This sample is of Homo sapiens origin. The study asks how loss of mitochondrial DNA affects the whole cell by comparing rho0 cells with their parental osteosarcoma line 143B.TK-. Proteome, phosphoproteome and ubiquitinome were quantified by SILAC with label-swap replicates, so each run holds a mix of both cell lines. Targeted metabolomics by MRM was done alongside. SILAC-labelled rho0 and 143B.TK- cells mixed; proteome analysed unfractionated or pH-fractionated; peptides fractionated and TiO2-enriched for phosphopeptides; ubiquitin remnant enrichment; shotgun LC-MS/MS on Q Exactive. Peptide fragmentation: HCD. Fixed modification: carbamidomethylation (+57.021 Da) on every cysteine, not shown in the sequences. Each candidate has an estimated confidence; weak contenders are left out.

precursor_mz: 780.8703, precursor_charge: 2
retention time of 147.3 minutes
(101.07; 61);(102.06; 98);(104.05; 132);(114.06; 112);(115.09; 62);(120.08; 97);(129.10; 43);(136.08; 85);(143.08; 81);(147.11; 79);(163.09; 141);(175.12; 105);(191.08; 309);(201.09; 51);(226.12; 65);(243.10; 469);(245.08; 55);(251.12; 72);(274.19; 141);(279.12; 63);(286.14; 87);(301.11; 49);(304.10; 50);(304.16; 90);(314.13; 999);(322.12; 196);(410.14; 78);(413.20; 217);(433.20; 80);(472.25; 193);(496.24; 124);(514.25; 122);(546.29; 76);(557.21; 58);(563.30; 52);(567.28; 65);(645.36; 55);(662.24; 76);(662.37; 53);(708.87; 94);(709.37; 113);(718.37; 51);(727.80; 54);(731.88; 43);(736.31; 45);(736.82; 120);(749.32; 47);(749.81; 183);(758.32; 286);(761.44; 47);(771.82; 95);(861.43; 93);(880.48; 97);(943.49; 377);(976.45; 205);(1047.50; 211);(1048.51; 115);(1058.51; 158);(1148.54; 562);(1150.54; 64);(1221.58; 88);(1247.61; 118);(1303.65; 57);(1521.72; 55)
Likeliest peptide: [+42.0106]-AEAVTADSEVLEER
P(correct): 99%
Lower-ranked matches: none
Modified residues: acetylation on the N-terminus | Monoisotopic mass: 1559.7315 Da | Share of listed intensity explained: 47% | Bond coverage: 12 of 13 | Protein: Complex I assembly factor TIMMDC1, mitochondrial (TIMMDC1, Q9NPL8) | Precursor neutral mass: 1559.726 Da | Residues the ladder does not order: S8-E9
Annotation: 102.06 immonium E; 114.06 b1; 175.12 y1; 201.09 int. EA; 243.10 b2; 286.14 a3; 304.16 y2; 314.13 b3; 413.20 b4; 433.20 y3; 496.24 b5-H2O; 514.25 b5; 546.29 y4; 567.28 b6-H2O; 645.36 y5; 861.43 y7; 976.45 y8; 1047.50 y9; 1148.54 y10; 1247.61 y11